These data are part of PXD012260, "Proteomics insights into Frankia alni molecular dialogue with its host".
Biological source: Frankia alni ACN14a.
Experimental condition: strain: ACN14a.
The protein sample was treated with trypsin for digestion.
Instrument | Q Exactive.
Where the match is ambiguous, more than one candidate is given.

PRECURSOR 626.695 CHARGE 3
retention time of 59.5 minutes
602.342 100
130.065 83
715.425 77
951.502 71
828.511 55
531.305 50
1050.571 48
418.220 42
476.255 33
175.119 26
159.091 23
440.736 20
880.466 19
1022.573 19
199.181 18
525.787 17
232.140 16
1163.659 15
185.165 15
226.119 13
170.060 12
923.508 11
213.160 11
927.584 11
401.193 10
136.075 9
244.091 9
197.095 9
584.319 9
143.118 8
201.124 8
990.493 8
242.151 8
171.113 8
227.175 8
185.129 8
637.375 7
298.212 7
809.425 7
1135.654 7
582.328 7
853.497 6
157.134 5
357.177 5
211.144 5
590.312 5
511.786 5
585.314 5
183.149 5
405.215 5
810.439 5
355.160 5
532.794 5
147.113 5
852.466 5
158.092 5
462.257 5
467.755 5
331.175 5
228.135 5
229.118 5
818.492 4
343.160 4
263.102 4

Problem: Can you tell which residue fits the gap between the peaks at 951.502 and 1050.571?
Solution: Observed 99.069, residue mass 99.068, matched to valine (V).

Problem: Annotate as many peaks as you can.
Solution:
175.119,y1 +R
232.140,y2 +G
418.220,y3 +W
531.305,y4 +L
602.342,y5 +A
715.425,y6 +L
828.511,y7 +L
927.584,y8 +V
244.091,b3 +GDA
584.319,b6 +ALR
809.425,b9 +GPA
405.215,b9 2+
880.466,b10 +A
440.736,b10 2+
951.502,b11 +A
476.255,b11 2+
1050.571,b12 +V
525.787,b12 2+
1163.659,b13 +L
582.328,b13 2+
158.092,y1-NH3
401.193,y3-NH3
585.314,y5-NH3
852.466,a10
923.508,a11
1022.573,a12
1135.654,a13
143.118,AV-CO internal
157.134,AL-CO internal
171.113,AV internal
185.129,AL internal
185.165,VL-CO internal
199.181,LL-CO internal
213.160,VL internal
226.119,GPA internal
227.175,LL internal
242.151,AAV internal
298.212,LLA internal
159.091,W immonium

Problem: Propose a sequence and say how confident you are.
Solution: GDAALRGPAAAVLLALWGR (confidence 99%)

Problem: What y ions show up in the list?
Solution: y1, y2, y3, y4, y5, y6, y7 and y8.

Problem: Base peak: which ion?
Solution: The ion observed at m/z 602.342 is y5. It represents the last 5 residues (ALWGR), charge 1+.

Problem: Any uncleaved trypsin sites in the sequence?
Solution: Yes, 1: after R6.

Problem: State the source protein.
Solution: Mycothiol-dependent maleylpyruvate isomerase metal-binding domain-containing protein (FRAAL6196, Q0RCK5), residues 199 to 217.